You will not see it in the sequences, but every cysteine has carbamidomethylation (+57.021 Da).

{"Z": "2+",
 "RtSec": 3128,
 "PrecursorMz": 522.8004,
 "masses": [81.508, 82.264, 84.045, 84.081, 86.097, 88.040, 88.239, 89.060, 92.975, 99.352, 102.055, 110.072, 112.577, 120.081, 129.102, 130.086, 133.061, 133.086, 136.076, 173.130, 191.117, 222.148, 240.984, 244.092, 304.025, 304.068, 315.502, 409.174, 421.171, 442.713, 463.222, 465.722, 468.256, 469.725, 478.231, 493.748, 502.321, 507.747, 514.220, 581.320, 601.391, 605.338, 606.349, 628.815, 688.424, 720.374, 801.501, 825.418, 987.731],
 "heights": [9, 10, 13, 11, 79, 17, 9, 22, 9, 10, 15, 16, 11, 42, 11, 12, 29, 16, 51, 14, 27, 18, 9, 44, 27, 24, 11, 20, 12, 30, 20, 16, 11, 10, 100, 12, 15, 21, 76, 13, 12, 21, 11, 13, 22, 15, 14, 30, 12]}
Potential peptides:
#1 DQISVILEK	99%
Elemental formula: C46H81N11O16
Theoretical neutral mass: 1043.5863 Da
Mass error: -0.0 ppm
Explained intensity: 25%
Bonds covered: 4 of 8
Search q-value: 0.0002
Taxon: Toxoplasma gondii
Annotated peaks:
* 84.045 = immonium E-H2O
* 84.081 = immonium K-NH3
* 86.097 = immonium L/I
* 88.040 = a1+
* 102.055 = immonium E
* 129.102 = y1-H2O+
* 130.086 = y1-NH3+
* 244.092 = b2+
* 502.321 = y4+
* 601.391 = y5+
* 688.424 = y6+
* 801.501 = y7+

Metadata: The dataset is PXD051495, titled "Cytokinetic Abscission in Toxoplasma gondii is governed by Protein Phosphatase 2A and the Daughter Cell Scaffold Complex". The sample comes from Toxoplasma gondii. Protein digestion was performed with trypsin. MS used: Q Exactive HF.